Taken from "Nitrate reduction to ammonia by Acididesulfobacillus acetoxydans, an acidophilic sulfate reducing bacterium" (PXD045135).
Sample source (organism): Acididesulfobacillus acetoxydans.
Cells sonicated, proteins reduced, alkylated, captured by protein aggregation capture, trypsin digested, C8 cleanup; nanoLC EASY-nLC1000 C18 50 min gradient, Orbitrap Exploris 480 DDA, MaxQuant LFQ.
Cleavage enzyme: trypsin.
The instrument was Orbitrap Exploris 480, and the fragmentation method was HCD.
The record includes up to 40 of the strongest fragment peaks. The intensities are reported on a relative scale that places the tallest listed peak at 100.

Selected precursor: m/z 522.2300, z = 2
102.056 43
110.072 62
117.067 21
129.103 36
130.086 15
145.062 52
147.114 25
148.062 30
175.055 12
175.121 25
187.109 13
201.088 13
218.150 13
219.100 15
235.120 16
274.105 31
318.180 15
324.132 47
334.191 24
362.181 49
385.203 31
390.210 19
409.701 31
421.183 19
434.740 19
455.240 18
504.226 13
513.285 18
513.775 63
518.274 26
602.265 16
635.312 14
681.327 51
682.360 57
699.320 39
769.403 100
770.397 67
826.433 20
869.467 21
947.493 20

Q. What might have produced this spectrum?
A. SGEAPHVM[Oxidation]AE
How sure: 99%

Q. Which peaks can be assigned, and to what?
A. Imm-E = 102.056, Imm-H = 110.072, a2 = 117.067, b2 = 145.062, y1 = 148.062, y2-H2O = 201.088, y2 = 219.100, b3 = 274.105, PHV internal = 334.191, y5 = 602.265, y6 = 699.320